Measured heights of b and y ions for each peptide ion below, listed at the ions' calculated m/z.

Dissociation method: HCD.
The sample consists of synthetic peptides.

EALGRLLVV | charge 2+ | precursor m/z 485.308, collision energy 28
118.086=702 y1
201.087=365 b2
217.155=651 y2
314.171=21 b3
320.692=33 b6^2
330.239=9 y3
377.235=82 b7^2
385.268=46 y7^2
420.787=5 y8^2
426.769=31 b8^2
527.294=54 b5
599.424=33 y5
640.378=179 b6
656.445=711 y6
753.462=1000 b7
769.529=849 y7
840.567=93 y8
852.530=514 b8

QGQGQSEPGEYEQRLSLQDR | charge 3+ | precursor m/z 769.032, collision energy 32
175.119=117 y1
186.087=91 b2
290.146=10 y2
314.146=79 b3
371.167=84 b4
418.204=8 y3
444.257=8 y7^2
499.226=9 b5
508.286=73 y8^2
572.807=15 y9^2
586.258=7 b6
618.321=20 y5
654.339=99 y10^2
715.301=14 b7
718.860=13 y11^2
731.405=20 y6
747.371=49 y12^2
795.897=1000 y13^2
860.418=143 y14^2
903.935=448 y15^2
967.964=67 y16^2
996.474=260 y17^2
1015.564=4 y8
1060.504=46 y18^2
1089.015=39 y19^2

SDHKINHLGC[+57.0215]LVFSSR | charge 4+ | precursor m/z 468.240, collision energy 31
175.119=303 y1
248.629=65 y4^2
262.151=35 y2
340.125=68 b3
349.183=288 y3
388.186=25 b10^3
416.707=28 b7^2
468.247=216 y12^3
473.249=58 b8^2
496.251=1000 y4
501.759=99 b9^2
581.775=444 b10^2
595.320=119 y5
638.317=211 b11^2
832.406=24 b7

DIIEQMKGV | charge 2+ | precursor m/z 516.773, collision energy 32
118.086=274 y1
175.108=112 y2
229.118=1000 b2
303.203=522 y3
342.202=185 b3
402.718=87 y7^2
434.243=295 y4
562.302=340 y5
691.344=685 y6
804.428=739 y7

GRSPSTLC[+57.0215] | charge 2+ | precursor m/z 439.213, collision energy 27
179.048=1000 y1
214.130=18 b2
292.133=106 y2
293.651=6 b6^2
301.162=23 b3
350.193=16 b7^2
393.180=4 y3
398.215=3 b4
410.703=14 y7^2
485.247=41 b5
577.265=5 y5
586.294=341 b6
699.378=617 b7

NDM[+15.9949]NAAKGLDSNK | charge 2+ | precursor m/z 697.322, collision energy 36
147.113=408 y1
230.077=519 b2
261.156=355 y2
348.188=574 y3
377.113=140 b3
463.215=263 y4
562.193=146 b5
576.299=107 y5
582.788=94 y11^2
633.320=1000 y6
640.301=120 y12^2
761.415=514 y7
832.452=455 y8
903.489=289 y9
1017.532=142 y10

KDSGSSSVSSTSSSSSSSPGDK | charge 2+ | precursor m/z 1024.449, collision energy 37
244.129=133 b2
262.140=93 y2
319.161=160 y3
331.161=92 b3
416.214=1000 y4
503.246=168 y5
649.279=78 b7
677.310=78 y7
748.347=116 b8
764.342=95 y8
835.379=84 b9
1025.438=166 y11
1126.486=88 y12
1213.518=127 y13
1300.550=241 y14
1545.651=75 b17

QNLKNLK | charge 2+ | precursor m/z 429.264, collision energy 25
147.113=986 y1
243.109=448 b2
260.197=407 y2
308.213=181 y5^2
356.193=107 b3
365.235=340 y6^2
374.240=709 y3
502.335=731 y4
615.419=1000 y5
711.415=387 b6
729.462=448 y6

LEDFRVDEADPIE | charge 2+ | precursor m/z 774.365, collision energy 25
148.060=61 y1
243.134=65 b2
261.145=60 y2
358.197=807 y3
438.217=2 b7^2
473.224=131 y4
502.738=6 b8^2
505.229=2 b4
538.256=9 b9^2
544.261=20 y5
595.770=225 b10^2
644.296=465 b11^2
661.330=31 b5
673.304=11 y6
700.838=154 b12^2
760.399=32 b6
788.331=9 y7
875.426=53 b7
887.399=8 y8
1004.468=59 b8
1043.500=16 y9
1075.505=155 b9
1190.532=1000 b10
1287.585=51 b11
1305.596=43 y11
1400.669=37 b12
1434.638=4 y12

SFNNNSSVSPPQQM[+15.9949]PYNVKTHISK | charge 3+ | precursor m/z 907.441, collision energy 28
234.145=63 y2
235.108=58 b2
347.229=25 y3
349.151=33 b3
463.194=53 b4
577.237=70 b5
585.336=48 y5
593.833=134 y10^2
664.269=39 b6
713.430=28 y6
843.935=87 y14^2
892.462=1000 y15^2
935.978=478 y16^2
985.512=87 y17^2
1029.028=149 y18^2
1072.544=163 y19^2
1129.565=74 y20^2
1186.658=152 y10
1244.090=68 b22^2

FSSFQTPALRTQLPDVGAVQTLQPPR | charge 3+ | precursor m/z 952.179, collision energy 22
175.119=56 y1
369.224=659 y3
497.283=78 y4
610.367=73 y5
682.852=65 b12^2
689.378=389 y13^2
698.314=82 b6
711.415=80 y6
739.394=294 b13^2
795.367=65 b7
839.473=304 y7
845.433=105 b15^2
894.968=302 b16^2
923.478=215 b17^2
958.997=97 b18^2
1008.531=366 b19^2
1066.600=296 y10
1072.560=78 b20^2
1079.111=1000 y20^2
1129.634=498 y21^2
1179.626=79 b22^2
1193.664=446 y22^2
1243.656=713 b23^2
1377.749=353 y13
1477.780=81 b13

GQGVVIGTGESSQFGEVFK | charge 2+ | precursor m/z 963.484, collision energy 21
147.113=37 y1
186.087=46 b2
243.109=58 b3
294.181=103 y2
342.177=207 b4
393.250=68 y3
441.246=261 b5
522.292=21 y4
554.330=329 b6
579.314=94 y5
611.351=63 b7
686.823=23 y13^2
712.399=105 b8
726.382=75 y6
743.365=93 y14^2
769.420=31 b9
792.899=149 y15^2
842.433=34 y16^2
854.441=38 y7
870.944=92 y17^2
898.463=61 b10
934.973=17 y18^2
941.473=76 y8
985.495=30 b11
1028.505=141 y9
1157.547=60 y10
1200.585=39 b13
1214.569=301 y11
1315.616=219 y12
1347.654=50 b14
1372.638=1000 y13
1404.675=19 b15
1485.722=555 y14
1533.718=35 b16
1584.790=342 y15
1632.786=68 b17
1740.880=20 y17
1779.855=42 b18

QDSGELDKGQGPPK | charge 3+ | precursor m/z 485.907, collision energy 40
147.113=609 y1
171.113=333 y3^2
244.093=216 b2
244.166=758 y2
341.218=779 y3
398.240=669 y4
413.725=137 y8^2
470.267=308 y9^2
526.298=157 y5
563.299=261 y11^2
583.320=1000 y6
606.815=466 y12^2
664.328=253 y13^2
711.415=444 y7
826.442=856 y8
939.526=400 y9
1125.590=186 y11

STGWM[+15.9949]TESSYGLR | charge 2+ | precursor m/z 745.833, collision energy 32
175.119=135 y1
189.087=261 b2
246.108=48 b3
288.203=35 y2
341.680=4 y6^2
345.224=195 y3
432.188=114 b4
508.288=134 y4
530.242=65 y9^2
579.223=70 b5
595.320=212 y5
623.282=56 y10^2
651.793=5 y11^2
680.271=12 b6
682.352=621 y6
702.317=18 y12^2
809.313=8 b7
811.394=421 y7
912.442=1000 y8
1059.478=467 y9
1245.557=27 y10
1302.578=71 y11